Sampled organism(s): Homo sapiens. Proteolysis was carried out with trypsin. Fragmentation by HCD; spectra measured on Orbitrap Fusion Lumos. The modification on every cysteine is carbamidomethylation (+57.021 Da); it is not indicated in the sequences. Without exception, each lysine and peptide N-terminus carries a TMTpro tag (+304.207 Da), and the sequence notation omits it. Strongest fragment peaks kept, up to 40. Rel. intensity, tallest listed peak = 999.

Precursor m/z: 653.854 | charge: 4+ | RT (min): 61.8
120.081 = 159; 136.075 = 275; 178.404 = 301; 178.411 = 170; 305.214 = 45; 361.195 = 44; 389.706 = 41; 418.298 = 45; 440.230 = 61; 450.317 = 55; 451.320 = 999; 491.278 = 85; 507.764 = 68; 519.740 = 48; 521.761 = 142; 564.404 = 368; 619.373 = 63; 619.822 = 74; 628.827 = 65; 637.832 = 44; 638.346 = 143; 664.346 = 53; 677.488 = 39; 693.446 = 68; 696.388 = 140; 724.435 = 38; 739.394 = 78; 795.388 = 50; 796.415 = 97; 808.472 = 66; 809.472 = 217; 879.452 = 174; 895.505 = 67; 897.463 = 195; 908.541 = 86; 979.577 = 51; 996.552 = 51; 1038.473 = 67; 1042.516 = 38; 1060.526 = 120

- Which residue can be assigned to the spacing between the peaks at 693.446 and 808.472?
  Measured gap 115.026 versus residue mass 115.027: a match to asparagine (N) with deamidation.

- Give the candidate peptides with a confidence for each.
  GEFTGTYITAVTATSN[+0.9840]EIK, high

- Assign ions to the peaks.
  120.081: imm(F) | 136.075: imm(Y) | 305.214: whole tag | 451.320: y1 | 491.278: b2 | 564.404: y2 | 638.346: b3 | 693.446: y3 | 739.394: b4 | 796.415: b5 | 808.472: y4 | 879.452: b6-18 | 895.505: y5 | 897.463: b6 | 996.552: y6 | 1042.516: b7-18 | 1060.526: b7

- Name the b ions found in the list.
  b2, b3, b4, b5, b6 and b7.

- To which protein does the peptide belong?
  Avidin (AVD, P02701, Gallus gallus), residues 51 to 69.